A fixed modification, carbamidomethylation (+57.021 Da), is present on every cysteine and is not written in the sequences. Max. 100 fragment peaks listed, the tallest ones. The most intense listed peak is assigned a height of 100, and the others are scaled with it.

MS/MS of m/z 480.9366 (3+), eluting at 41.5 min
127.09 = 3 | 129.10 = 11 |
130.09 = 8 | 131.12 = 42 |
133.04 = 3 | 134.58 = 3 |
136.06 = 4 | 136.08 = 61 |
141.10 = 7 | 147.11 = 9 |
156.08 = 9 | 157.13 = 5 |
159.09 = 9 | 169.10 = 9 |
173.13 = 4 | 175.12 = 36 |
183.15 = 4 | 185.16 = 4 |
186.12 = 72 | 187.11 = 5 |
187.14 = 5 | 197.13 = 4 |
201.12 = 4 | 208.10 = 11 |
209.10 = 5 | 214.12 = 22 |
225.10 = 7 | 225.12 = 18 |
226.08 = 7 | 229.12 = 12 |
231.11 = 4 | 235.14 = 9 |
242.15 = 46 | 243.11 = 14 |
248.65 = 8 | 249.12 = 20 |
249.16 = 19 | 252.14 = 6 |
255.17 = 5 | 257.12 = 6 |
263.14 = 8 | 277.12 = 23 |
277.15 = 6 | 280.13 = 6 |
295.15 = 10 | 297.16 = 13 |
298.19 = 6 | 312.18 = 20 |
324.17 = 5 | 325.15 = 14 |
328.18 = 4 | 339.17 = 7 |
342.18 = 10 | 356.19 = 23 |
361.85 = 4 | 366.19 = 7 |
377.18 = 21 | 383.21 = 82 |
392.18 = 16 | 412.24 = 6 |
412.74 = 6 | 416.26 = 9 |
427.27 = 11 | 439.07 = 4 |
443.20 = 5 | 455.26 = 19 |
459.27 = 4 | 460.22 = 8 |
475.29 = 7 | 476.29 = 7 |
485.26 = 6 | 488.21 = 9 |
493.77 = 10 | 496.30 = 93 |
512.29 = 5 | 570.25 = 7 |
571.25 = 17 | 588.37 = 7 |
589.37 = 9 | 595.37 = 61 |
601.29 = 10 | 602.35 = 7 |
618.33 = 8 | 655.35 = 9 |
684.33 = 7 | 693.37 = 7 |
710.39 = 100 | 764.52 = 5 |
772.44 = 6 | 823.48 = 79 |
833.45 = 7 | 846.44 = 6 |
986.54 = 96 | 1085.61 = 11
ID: LQNVYLDVLAHR (99%)
Modified residues: none
Elemental formula: C65H105N19O18
Theoretical neutral mass: 1439.7885 Da
Precursor mass error: -0.4 ppm
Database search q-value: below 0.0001
Observed mass: 1439.788 Da
Stretches of unproven order: L1-Q2
Peak labels: 710.39 -> y6 | 986.54 -> y8 | 496.30 -> y4 | 383.21 -> y3 | 823.48 -> y7 | 186.12 -> internal-NV-28 | 595.37 -> y5 | 136.08 -> Imm-Y | 242.15 -> b2 | 175.12 -> y1 | 356.19 -> b3 | 214.12 -> internal-NV | 377.18 -> internal-NVY | 312.18 -> y2 | 455.26 -> b4 | 225.12 -> b2-17 | 392.18 -> internal-YLD | 243.11 -> internal-QN | 229.12 -> internal-LD | 1085.61 -> y9 | 427.27 -> a4 | 493.77 -> y8(2+) | 342.18 -> internal-QNV | 601.29 -> b5-17 | 295.15 -> y2-17 | 235.14 -> internal-VY-28 | 655.35 -> y11-18(2+) | 263.14 -> internal-VY | 248.65 -> y4(2+) | 366.19 -> y3-17 | 339.17 -> b3-17 | 693.37 -> y6-17 | 412.74 -> y7(2+) iso1 | 412.24 -> y7(2+) | 298.19 -> y5(2+) | 846.44 -> b7 | 485.26 -> y8-17(2+) | 209.10 -> internal-AH | 328.18 -> internal-LDV | 201.12 -> internal-LD-28

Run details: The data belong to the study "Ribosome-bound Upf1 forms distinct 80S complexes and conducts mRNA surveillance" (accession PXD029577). The sample under study is from Saccharomyces cerevisiae. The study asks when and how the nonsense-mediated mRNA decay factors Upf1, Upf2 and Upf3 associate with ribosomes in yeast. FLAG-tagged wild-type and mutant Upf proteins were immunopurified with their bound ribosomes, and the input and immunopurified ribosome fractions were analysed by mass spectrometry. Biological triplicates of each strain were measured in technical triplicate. Experimental condition: method: Orbitrap Fusion Lumos, C-terminal FLAG tag dataset. The digesting enzyme was trypsin.